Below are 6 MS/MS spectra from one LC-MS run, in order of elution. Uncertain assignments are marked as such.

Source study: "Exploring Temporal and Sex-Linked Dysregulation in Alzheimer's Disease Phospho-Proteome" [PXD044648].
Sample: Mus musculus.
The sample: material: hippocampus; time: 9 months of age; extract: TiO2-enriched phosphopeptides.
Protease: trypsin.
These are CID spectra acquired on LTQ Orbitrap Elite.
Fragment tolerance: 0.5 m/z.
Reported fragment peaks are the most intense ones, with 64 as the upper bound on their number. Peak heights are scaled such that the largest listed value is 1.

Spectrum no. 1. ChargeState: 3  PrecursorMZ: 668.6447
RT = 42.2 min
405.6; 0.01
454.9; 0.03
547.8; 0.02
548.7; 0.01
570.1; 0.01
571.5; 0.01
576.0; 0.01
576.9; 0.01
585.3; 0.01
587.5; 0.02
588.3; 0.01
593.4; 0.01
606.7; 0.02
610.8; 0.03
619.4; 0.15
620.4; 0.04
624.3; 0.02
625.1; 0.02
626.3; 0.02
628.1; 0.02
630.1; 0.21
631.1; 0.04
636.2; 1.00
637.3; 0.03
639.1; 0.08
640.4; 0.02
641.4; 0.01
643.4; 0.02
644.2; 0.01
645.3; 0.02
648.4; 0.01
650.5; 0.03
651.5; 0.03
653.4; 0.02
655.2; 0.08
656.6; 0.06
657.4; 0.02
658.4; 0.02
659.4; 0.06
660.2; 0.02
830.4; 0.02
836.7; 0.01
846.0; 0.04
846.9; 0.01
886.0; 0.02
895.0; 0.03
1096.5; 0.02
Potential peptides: {"SKEEQELHDIHS(+79.97)TRSK": "45%", "SKEEQELHDIHST(+79.97)RSK": "30%", "SKEEQELHDIHSTRS(+79.97)K": "10%"}
Annotation (first sequence):
658.4: y5+
454.9: y7++
895.0: y14++
1096.5: b9+
846.0: y14-H3PO4++
587.5: b15-H3PO4+++
636.2: parent-H3PO4+++

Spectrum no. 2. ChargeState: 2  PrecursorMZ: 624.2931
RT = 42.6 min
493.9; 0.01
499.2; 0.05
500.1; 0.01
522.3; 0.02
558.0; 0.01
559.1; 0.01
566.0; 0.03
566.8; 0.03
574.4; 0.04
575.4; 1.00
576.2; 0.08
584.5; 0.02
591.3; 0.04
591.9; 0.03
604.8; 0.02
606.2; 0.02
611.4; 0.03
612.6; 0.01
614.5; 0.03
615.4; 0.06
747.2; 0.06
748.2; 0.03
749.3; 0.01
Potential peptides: {"RS(+79.97)YASETVVR": "25%", "RSYAS(+79.97)ETVVR": "15%", "RSYASET(+79.97)VVR": "10%", "RSY(+79.97)ASETVVR": "5%"}
Annotation (first sequence):
575.4: parent-H3PO4++

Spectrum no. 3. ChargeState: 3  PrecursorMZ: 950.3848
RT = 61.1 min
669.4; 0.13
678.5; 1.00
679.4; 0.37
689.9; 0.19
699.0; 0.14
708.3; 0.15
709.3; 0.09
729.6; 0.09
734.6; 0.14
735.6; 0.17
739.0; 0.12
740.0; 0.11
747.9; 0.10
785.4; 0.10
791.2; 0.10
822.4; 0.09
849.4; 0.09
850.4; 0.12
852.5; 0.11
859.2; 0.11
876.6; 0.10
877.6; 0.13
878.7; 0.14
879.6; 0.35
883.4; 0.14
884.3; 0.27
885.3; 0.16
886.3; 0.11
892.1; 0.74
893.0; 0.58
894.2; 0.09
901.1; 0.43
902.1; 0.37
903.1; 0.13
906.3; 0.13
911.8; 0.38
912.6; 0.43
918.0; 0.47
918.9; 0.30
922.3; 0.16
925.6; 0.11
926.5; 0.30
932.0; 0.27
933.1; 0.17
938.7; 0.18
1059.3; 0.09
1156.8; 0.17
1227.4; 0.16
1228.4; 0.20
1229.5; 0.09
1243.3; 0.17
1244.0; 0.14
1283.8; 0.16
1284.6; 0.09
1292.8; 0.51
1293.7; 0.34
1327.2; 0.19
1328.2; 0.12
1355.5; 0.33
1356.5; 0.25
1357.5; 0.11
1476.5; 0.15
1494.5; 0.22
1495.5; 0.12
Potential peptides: {"SRTLS(+79.97)QS(+79.97)SESGTLPSGPPGHTMEVSC(+57.02)": "10%", "S(+79.97)RTLS(+79.97)QSSESGTLPSGPPGHTMEVSC(+57.02)": "10%", "SRTLS(+79.97)QSS(+79.97)ESGTLPSGPPGHTMEVSC(+57.02)": "10%", "S(+79.97)RTLSQS(+79.97)SESGTLPSGPPGHTMEVSC(+57.02)": "5%"}
Annotation (first sequence):
1355.5: y13+
678.5: y13++
785.4: y15++
1494.5: b13+
747.9: b13++
1243.3: b23++
1292.8: b24++
708.3: y6-H2O+
822.4: b7-H3PO4+
699.0: b13-H3PO4++
739.0: b13-H2O++
918.0: parent-H3PO4+++
1356.5: y13+ M+1
1495.5: b13+ M+1

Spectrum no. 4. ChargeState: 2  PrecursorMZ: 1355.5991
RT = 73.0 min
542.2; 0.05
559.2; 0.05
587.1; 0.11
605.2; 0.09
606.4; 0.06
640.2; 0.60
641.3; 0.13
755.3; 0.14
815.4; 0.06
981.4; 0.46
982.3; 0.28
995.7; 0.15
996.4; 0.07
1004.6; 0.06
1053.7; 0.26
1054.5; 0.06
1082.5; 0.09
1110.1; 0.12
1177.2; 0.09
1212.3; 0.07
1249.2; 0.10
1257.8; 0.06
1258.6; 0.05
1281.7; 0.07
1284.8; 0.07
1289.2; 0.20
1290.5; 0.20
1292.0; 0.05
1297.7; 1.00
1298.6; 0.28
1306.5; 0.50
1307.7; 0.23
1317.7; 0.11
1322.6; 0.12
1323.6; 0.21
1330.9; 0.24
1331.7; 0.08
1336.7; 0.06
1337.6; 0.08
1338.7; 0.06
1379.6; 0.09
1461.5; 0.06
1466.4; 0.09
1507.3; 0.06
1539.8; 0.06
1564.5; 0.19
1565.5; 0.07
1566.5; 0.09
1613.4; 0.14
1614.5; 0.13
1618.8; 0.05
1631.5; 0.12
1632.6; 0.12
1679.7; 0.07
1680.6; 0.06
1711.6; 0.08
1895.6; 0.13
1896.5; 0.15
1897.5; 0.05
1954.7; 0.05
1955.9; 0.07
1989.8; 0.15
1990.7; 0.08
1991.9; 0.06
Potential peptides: {"GAIYSIPISEDGGGGSS(+79.97)TPEDPAEAPR": "60%", "GAIYSIPISEDGGGGSST(+79.97)PEDPAEAPR": "25%", "GAIYSIPISEDGGGGS(+79.97)STPEDPAEAPR": "15%"}
Annotation (first sequence):
640.2: y6+
755.3: y7+
981.4: y9+
1082.5: y10+
1564.5: y16+
1679.7: y17+
1895.6: y19+
1110.1: y22++
1292.0: y25++
605.2: b6+
815.4: b8+
1317.7: b14+
1461.5: b16+
1955.9: b20+
1631.5: b18-H3PO4+
1711.6: b18-H2O+
1306.5: parent-H3PO4++
641.3: y6+ M+1
982.3: y9+ M+1
1565.5: y16+ M+1
1632.6: b18-H3PO4+ M+1
1680.6: y17+ M+1
1896.5: y19+ M+1

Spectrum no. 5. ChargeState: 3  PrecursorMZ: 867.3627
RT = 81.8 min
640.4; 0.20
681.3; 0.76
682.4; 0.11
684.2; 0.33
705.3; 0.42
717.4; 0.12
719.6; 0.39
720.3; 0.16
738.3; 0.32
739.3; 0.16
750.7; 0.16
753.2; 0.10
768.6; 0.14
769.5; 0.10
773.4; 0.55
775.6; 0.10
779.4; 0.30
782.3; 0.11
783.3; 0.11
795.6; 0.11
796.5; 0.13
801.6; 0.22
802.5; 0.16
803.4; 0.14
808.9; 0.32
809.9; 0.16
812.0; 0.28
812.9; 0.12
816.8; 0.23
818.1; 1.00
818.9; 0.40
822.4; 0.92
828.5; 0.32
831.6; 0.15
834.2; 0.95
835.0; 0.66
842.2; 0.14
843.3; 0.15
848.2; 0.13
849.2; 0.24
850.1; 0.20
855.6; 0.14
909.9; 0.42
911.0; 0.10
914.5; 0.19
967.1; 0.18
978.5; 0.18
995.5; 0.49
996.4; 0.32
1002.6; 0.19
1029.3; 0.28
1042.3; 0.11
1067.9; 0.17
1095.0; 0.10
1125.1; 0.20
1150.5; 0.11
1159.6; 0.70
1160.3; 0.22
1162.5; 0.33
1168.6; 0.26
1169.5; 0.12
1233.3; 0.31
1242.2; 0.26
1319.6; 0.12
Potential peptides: {"EKEPAEGNES(+79.97)SEAPSPVNAMNSFV": "50%", "EKEPAEGNESS(+79.97)EAPSPVNAMNSFV": "45%"}
Annotation (first sequence):
782.3: y7+
978.5: y9+
1162.5: y11+
768.6: b14++
909.9: b17++
1002.6: b19++
1067.9: b20++
1125.1: b21++
1168.6: b22++
1242.2: b23++
684.2: b6+ or b12++
719.6: b13++ or b14-H3PO4++

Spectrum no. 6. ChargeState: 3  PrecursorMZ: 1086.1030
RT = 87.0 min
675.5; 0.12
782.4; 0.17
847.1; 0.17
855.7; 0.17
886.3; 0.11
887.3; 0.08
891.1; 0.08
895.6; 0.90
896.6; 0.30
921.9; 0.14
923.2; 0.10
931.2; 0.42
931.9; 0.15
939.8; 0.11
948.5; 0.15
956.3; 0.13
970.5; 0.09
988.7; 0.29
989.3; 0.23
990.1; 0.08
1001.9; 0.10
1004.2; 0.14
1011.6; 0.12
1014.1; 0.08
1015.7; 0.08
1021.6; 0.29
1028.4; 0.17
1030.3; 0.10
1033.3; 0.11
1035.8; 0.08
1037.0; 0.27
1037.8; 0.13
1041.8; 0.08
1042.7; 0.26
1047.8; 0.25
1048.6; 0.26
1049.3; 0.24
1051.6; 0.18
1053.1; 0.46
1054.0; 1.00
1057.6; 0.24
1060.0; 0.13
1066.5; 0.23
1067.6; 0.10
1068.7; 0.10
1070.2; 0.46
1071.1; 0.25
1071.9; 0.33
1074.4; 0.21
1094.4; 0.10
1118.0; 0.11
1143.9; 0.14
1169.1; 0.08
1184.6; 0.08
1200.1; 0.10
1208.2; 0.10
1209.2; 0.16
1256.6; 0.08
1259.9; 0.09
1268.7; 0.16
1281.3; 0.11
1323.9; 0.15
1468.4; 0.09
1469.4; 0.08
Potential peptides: {"(+42.01)-ASES(+79.97)DTEEFYDAPEDVHLGTGYPVGS(+79.97)PGK": "35%", "(+42.01)-AS(+79.97)ESDTEEFYDAPEDVHLGTGYPVGS(+79.97)PGK": "30%", "(+42.01)-ASESDT(+79.97)EEFYDAPEDVHLGTGYPVGS(+79.97)PGK": "10%", "(+42.01)-ASES(+79.97)DTEEFYDAPEDVHLGTGY(+79.97)PVGSPGK": "5%"}
Annotation (first sequence):
782.4: y15++
895.6: y17++
931.2: y18++
988.7: y19++
1070.2: y20++
1143.9: y21++
1208.2: y22++
1281.3: b10+
1268.7: b22++
1053.1: parent-H3PO4+++